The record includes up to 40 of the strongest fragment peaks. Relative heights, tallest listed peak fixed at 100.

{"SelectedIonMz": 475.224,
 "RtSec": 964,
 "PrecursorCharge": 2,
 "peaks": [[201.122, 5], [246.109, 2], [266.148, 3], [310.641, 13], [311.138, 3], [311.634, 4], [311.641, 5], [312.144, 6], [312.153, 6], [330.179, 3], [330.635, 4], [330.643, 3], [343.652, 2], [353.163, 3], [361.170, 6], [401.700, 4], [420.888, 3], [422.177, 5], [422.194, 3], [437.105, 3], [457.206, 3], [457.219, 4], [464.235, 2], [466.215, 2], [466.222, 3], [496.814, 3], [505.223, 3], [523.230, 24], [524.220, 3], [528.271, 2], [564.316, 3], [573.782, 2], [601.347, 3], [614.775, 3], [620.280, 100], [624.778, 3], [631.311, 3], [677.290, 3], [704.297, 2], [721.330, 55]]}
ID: EVTPTGSCR (0.99)
PTMs: none; Chemical formula: C37H64N12O15S; Backbone bonds with an ion: 4 of 8; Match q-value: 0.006; From protein: NAD(P)H-quinone oxidoreductase subunit I, chloroplastic (NEF87_001209, A0ABY6HR14); Location: 40-48; Residues the ladder does not order: E1-V2, G6-R9
Annotated peaks: [(201.122, "a2"), (246.109, "TGS internal"), (310.641, "y6++"), (312.153, "b3-H2O"), (361.170, "y7++"), (401.700, "y8-H2O++"), (422.177, "y4"), (466.222, "prec-H2O++"), (505.223, "y5-H2O"), (523.230, "y5"), (528.271, "b5"), (620.280, "y6"), (704.297, "y7-NH3"), (721.330, "y7")]

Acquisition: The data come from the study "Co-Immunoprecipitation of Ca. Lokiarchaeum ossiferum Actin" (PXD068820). Source organism: Candidatus Lokiarchaeum ossiferum. Mild formaldehyde crosslinking, detergent lysis, anti-Lokiactin or IgG magnetic-bead IP; on-bead LysC/trypsin digestion, C18 StageTips; nanoLC (Aurora C18, 60 min gradient) on timsTOF HT in DDA-PASEF mode; FragPipe label-free quantification. The digestion used trypsin. Note that the instrument was timsTOF HT.